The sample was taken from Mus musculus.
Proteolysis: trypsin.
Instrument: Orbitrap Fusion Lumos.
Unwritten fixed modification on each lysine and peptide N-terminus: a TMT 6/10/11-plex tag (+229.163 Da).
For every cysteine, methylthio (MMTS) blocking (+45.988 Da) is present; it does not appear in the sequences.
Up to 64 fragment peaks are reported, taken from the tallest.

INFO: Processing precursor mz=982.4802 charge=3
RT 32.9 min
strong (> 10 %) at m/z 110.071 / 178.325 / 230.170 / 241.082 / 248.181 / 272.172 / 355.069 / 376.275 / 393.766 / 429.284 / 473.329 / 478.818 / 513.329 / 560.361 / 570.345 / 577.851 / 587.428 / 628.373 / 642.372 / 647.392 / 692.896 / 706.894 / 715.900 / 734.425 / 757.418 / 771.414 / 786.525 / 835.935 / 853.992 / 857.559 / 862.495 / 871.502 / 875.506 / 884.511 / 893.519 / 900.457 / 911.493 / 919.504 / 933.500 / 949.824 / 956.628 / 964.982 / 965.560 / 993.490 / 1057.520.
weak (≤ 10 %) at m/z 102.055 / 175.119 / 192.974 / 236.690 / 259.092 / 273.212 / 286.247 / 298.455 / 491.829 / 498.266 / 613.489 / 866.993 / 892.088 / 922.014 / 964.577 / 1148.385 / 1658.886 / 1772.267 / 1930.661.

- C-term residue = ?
  Lysine [K].

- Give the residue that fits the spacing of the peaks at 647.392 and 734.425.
  Here the gap is 87.033, a match for serine (S) with its residue mass of 87.032.

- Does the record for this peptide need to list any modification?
  Yes. On the peptide: phosphorylation on S6.

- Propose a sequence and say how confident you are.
  KAQAVS(ph)EEEEEEEGQSSSPK
Probability: 99%

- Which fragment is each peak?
  376.275,y1
473.329,y2
560.361,y3
647.392,y4
734.425,y5
919.504,y7
587.428,b1
786.525,b3
393.766,b3++
857.559,b4
429.284,b4++
956.628,b5
478.818,b5++
272.172,y3-NH3++
513.329,b6-H3PO4++
577.851,b7-H3PO4++
642.372,b8-H3PO4++
706.894,b9-H3PO4++
771.414,b10-H3PO4++
835.935,b11-H3PO4++
900.457,b12-H3PO4++
964.982,b13-H3PO4++
993.490,b14-H3PO4++
1057.520,b15-H3PO4++
949.824,prec-H3PO4+++
241.082,EE-H2O internal
259.092,EE internal
102.055,E immonium
230.170,cleaved tag

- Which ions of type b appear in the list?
  b1, b3, b4 and b5.

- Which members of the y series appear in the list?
  y1, y2, y3, y4, y5 and y7.

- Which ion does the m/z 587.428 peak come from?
  The ion observed at m/z 587.428 is b1. It represents the first residue (K), charge 1+.